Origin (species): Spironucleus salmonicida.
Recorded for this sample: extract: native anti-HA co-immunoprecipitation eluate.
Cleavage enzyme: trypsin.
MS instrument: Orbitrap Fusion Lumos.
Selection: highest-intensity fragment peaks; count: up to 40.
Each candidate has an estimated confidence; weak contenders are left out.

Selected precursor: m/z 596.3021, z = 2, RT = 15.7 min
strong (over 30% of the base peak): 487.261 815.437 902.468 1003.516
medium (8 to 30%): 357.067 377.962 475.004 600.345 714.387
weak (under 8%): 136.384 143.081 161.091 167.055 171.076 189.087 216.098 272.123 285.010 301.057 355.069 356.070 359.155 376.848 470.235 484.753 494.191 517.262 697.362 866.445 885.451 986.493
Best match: STTSTNLPTNR (high)
Mass error: +0.4 ppm
Source protein: Uncharacterized protein (SS50377_18630, V6LBK4)
Taxon: Spironucleus salmonicida
Observed mass: 1190.590 Da
Residues whose order the peaks leave open: S1-T2, P8-R11
Matched peaks: 161.09 [a2], 171.08 [b2-H2O], 189.09 [b2], 216.10 [TN internal], 272.12 [b3-H2O], 359.16 [b4-H2O], 470.24 [y4-NH3], 487.26 [y4], 600.35 [y5], 697.36 [y6-NH3], 714.39 [y6], 815.44 [y7], 902.47 [y8], 986.49 [y9-NH3], 1003.52 [y9]